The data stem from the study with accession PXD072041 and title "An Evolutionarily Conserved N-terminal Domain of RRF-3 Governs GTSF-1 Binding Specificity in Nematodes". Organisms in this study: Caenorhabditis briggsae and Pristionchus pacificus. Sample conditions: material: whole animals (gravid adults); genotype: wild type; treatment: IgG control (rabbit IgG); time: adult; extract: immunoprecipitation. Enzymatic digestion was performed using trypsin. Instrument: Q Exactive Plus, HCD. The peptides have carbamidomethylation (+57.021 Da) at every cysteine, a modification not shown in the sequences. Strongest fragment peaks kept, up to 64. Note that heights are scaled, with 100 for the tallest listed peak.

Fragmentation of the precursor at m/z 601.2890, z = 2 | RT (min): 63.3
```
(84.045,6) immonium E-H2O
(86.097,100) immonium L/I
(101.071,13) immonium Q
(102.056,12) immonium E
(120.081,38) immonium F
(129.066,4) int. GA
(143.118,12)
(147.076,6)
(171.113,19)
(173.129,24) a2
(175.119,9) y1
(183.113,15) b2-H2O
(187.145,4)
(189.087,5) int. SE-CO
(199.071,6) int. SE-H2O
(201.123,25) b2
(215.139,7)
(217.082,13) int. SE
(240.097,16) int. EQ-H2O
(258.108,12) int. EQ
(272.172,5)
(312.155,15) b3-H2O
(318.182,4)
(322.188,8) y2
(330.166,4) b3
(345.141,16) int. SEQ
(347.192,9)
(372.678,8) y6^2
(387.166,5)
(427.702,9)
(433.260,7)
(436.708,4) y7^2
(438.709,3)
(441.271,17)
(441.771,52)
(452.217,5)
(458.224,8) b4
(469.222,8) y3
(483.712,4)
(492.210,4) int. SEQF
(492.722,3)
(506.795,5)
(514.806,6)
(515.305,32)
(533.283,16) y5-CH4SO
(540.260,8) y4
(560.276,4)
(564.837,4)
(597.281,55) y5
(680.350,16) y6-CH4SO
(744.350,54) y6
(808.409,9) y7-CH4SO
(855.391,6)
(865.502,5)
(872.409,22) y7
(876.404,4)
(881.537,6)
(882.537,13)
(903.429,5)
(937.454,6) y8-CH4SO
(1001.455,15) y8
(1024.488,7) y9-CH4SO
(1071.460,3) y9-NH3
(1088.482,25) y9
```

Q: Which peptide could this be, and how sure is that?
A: ISEQFGAM[Oxidation]FR
Confidence in the match: 99%

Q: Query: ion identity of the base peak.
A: m/z 86.097 is immonium L/I: the immonium ion of leucine or isoleucine.

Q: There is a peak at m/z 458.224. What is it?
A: The ion b4 gives the peak at m/z 458.224; it corresponds to the first 4 residues (ISEQ), charge 1+.